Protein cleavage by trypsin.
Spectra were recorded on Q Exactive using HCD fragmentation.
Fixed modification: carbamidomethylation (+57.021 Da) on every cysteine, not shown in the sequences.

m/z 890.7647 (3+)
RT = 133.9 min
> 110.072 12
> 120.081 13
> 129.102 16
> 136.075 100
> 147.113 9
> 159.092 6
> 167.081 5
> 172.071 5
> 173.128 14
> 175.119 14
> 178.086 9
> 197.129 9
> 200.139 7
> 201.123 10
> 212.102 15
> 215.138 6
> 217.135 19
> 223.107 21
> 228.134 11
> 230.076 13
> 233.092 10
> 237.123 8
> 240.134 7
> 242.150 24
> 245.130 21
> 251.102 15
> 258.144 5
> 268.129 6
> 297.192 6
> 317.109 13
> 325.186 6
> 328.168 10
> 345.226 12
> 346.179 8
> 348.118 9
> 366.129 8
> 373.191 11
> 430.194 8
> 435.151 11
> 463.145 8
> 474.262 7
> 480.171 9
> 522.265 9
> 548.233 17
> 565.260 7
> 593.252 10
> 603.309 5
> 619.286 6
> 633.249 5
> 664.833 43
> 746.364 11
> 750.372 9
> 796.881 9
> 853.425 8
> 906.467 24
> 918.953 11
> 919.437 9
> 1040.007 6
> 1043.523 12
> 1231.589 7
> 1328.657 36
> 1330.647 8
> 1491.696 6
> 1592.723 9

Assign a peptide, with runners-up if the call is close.
YSDNLGALMITYPSTHGVFEEGIR (99%)

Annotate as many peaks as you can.
136.075 immonium Y; 664.833 y12++; 1328.657 y12; 906.467 y8; 242.150 int(LGA); 223.107 a2; 245.130 int(LM); 217.135 int(LM-CO); 251.102 b2; 175.119 y1; 317.109 int(SDN); 120.081 immonium F; 230.076 int(DN); 1043.523 y9; 345.226 y3; 110.072 immonium H; 918.953 y16++; 228.134 int(NL); 746.364 y13++; 373.191 int(GALM); 328.168 int(MIT-H2O); 593.252 b5; 233.092 b2-H2O; 480.171 b4; 197.129 int(IT-H2O); 348.118 b3-H2O; 750.372 y6; 796.881 y14++; 522.265 y9++; 430.194 int(SDNL); 366.129 b3; 853.425 y15++; 346.179 int(MIT); 463.145 b4-NH3; 200.139 int(NL-CO); 565.260 a5; 474.262 y4; 1231.589 y11; 215.138 int(IT); 1491.696 y13; 603.309 y5; 633.249 b6-NH3